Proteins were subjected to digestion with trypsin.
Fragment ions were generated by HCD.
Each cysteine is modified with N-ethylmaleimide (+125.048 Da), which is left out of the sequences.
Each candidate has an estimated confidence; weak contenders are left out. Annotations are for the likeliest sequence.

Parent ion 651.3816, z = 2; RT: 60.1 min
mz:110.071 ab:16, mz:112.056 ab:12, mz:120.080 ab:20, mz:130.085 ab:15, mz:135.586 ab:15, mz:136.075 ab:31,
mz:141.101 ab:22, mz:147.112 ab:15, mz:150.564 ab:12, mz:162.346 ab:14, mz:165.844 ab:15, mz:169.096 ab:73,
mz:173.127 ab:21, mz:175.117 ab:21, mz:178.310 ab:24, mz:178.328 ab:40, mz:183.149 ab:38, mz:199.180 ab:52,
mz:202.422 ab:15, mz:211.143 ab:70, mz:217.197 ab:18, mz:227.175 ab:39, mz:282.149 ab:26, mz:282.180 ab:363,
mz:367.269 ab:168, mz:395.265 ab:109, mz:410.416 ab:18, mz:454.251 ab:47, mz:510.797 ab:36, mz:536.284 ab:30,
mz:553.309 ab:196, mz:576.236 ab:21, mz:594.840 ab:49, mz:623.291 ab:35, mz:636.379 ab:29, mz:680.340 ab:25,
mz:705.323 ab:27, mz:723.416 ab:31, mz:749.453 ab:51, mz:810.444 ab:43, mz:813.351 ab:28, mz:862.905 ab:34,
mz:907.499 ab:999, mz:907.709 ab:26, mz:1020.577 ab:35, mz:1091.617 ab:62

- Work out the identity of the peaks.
  internal PA-CO = 141.101, internal PA = 169.096, y1 = 175.117, a2 = 183.149, b2 = 211.143, b3 = 282.180, a4 = 367.269, b4 = 395.265, y9 2+ = 454.251, y10 2+ = 510.797, y5-NH3 = 536.284, y5 = 553.309, y12 2+ = 594.840, y7 = 723.416, b8 = 749.453, y8 = 810.444, y9 = 907.499, y10 = 1020.577, y11 = 1091.617

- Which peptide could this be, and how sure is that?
  LPALPSAVPPSPR, probability 0.99

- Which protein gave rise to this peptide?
  MIT domain-containing protein (FGENESH: predicted gene_4.7, A0A0K3CCV5, Rhodotorula toruloides), residues 52 to 64; it is shared, with other genes numbering 1.

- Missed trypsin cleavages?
  None were missed.

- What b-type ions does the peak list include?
  b2, b3, b4 and b8.